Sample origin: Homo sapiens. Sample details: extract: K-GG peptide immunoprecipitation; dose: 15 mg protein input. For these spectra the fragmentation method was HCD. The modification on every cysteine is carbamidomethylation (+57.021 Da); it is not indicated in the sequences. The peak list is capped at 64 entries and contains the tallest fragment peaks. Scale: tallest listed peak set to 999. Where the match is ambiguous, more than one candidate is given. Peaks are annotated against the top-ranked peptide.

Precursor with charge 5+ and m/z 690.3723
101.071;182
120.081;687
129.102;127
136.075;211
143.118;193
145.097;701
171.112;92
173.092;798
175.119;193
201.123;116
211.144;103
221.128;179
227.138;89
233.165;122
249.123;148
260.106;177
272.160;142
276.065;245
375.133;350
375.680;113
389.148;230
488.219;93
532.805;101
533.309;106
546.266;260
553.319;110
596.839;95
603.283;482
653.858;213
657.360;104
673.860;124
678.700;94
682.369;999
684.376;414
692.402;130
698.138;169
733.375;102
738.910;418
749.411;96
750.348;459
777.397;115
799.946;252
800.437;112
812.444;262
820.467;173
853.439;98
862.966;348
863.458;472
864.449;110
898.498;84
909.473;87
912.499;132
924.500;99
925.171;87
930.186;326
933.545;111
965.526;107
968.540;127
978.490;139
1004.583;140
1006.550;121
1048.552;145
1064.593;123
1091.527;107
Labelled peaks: 175.119 = y1 +R, 692.402 = y5, 820.467 = y6 +Q, 933.545 = y7 +I, 1004.583 = y8 +A, 553.319 = y9++ +T, 596.839 = y10++ +S, 682.369 = y12++ +GN, 738.910 = y13++ +I, 812.444 = y14++ +F, 862.966 = y15++ +T, 653.858 = b12++, 673.860 = y12-NH3++, 211.144 = b2-NH3, 375.133 = int(VCD), 389.148 = int(CDI), 488.219 = int(VCDI), 101.071 = Imm-Q, 120.081 = Imm-F
Rank 1: KVAVCDIPPRGLKMASTFIGNSTAIQELFKR
Assignment confidence: 0.90
Elemental formula: C153H255N43O43S2; Monoisotopic mass: 3446.8530 Da; Precursor mass error: -8.1 ppm; Intensity explained: 36%; Measured neutral mass: 3446.825 Da